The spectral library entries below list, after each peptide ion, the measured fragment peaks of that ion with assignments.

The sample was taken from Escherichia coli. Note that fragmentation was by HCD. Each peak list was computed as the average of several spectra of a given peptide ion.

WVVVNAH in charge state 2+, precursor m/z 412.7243
(70.066 29)
(72.081 56) = imm(V)
(84.045 8)
(84.081 16)
(86.097 64)
(110.072 65) = imm(H)
(120.081 16)
(124.501 11)
(124.509 12)
(124.521 15)
(124.535 17)
(124.549 8)
(129.102 30)
(130.065 21)
(132.081 25)
(136.076 25)
(156.077 100) = y1
(159.092 81) = imm(W)
(170.060 83)
(171.149 8) = int. VV-28
(175.119 11)
(184.112 8)
(186.128 21)
(187.086 15)
(199.144 11) = int. VV
(213.138 17)
(223.107 22)
(227.113 32) = y2
(241.133 51)
(243.133 11)
(258.160 86) = a2
(269.128 14)
(286.155 15) = b2
(301.792 10)
(313.150 8)
(313.186 16) = int. VVN
(341.156 28) = y3
(384.223 11) = int. VVNA
(440.225 18) = y4
(539.293 12) = y5
Est. probability: 99%

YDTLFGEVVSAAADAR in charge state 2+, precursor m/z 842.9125
(120.081 34) = imm(F)
(129.102 17)
(136.075 34) = imm(Y)
(169.133 13)
(175.118 24) = y1
(185.129 11)
(187.144 12) = int. TL-28
(197.128 15) = int. TL-18
(199.107 12)
(215.139 15) = int. TL
(227.102 19)
(233.094 20)
(244.165 15)
(246.156 62) = y2
(261.090 42) = b2-18
(279.097 36) = b2
(283.141 15)
(312.155 11)
(334.141 13) = int. FGE
(362.135 40) = b3-18
(380.146 48) = b3
(447.224 12) = int. LFGE
(475.219 11) = b4-18
(503.257 10) = y5
(526.823 15)
(574.295 14) = y6
(599.355 35)
(661.328 43) = y7
(713.403 14)
(743.439 12)
(744.410 19)
(760.396 54) = y8
(839.438 14)
(856.519 13)
(859.472 57) = y9
(988.507 20) = y10
(1045.528 100) = y11
(1052.636 42)
(1192.598 71) = y12
(1278.736 24)
Est. probability: 99%

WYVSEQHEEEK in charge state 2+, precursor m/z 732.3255
(110.071 41) = imm(H)
(129.102 31) = y1-18
(130.065 26)
(130.086 20) = y1-17
(132.081 19)
(136.076 25) = imm(Y)
(147.113 24) = y1
(156.081 20)
(158.092 10)
(159.092 80) = imm(W)
(170.060 30)
(175.119 32)
(187.086 10)
(204.134 12)
(235.143 11)
(248.108 14)
(249.097 14) = int. HE-18
(250.122 25)
(258.145 16) = y2-18
(260.107 29)
(267.108 18) = int. HE
(276.155 11) = y2
(277.133 17)
(301.187 10)
(305.128 63)
(322.154 100) = a2
(333.122 14)
(350.149 35) = b2
(378.140 14)
(387.186 12) = y3-18
(482.197 9) = int. SEQH
(534.241 12) = y4
(611.239 11)
(671.298 20) = y5
(710.308 10)
(723.813 9) = precursor-17(2+)
(901.505 25)
(928.399 9) = y7
(1015.431 35) = y8
(1114.498 32) = y9
Est. probability: 99%

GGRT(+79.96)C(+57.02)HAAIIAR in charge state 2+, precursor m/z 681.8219
(110.071 24) = imm(H)
(112.087 11) = imm(R-17)
(129.103 20)
(130.087 12)
(147.113 24)
(150.059 15)
(158.093 13) = y1-17
(175.119 82) = y1
(187.144 10)
(203.067 11)
(209.140 18)
(215.140 10)
(237.137 17)
(246.157 9) = y2
(251.107 9)
(265.118 11)
(271.151 13) = b3
(284.125 25)
(287.135 9)
(290.161 9)
(306.145 9)
(308.173 10)
(354.188 9)
(360.197 9)
(397.180 19)
(406.184 13)
(421.256 11)
(422.259 16)
(445.319 9)
(446.170 11) = b8(2+)
(453.722 9)
(543.364 11) = y5
(553.299 14)
(614.399 23) = y6
(624.320 13)
(632.840 76)
(641.844 100)
(664.282 14)
(751.457 16) = y7
(911.481 12) = y8
Est. probability: 99%